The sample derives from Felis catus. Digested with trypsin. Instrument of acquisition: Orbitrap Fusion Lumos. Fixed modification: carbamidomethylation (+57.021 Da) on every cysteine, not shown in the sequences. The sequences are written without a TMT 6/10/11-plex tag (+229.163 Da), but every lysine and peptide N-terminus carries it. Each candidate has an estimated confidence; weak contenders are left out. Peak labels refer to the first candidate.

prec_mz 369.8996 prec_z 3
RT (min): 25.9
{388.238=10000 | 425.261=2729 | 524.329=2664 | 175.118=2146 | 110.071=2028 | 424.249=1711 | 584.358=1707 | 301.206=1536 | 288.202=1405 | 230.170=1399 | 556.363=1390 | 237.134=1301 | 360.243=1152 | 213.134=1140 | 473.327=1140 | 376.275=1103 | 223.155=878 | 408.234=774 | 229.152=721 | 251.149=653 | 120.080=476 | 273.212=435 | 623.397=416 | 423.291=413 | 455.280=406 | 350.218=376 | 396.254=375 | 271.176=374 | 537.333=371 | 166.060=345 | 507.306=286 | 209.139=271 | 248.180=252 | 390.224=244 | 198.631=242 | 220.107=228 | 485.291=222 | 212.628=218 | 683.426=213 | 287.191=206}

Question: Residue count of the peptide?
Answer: 8 residues in total.

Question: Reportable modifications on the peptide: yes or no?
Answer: No, nothing to report.

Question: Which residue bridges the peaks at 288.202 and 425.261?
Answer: The residue matching the gap of 137.059 is histidine (H), residue mass 137.059.

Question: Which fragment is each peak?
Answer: 175.118 (y1 +R), 288.202 (y2 +I), 425.261 (y3 +H), 213.134 (y3²⁺), 524.329 (y4 +V), 623.397 (y5 +V), 301.206 (b1 +A), 388.238 (b2 +S), 485.291 (b3 +P), 584.358 (b4 +V), 683.426 (b5 +V), 271.176 (y2-NH3), 408.234 (y3-NH3), 507.306 (y4-NH3), 273.212 (a1), 360.243 (a2), 556.363 (a4), 209.139 (internal VH-CO), 223.155 (internal HI-CO), 237.134 (internal VH), 251.149 (internal HI), 350.218 (internal VHI), 110.071 (imm H), 230.170 (whole tag)

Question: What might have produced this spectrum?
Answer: ASPVVHIR
Match confidence: 99%

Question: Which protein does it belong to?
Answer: RRM domain-containing protein (HNRNPL, A0ABI8AAC1), residues 99 to 106.

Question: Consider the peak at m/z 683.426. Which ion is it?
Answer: The peak at m/z 683.426 is b5: the first 5 residues (ASPVV), charge 1+.

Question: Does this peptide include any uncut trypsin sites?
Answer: Zero.

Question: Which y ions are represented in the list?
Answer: y1, y2, y3, y4 and y5.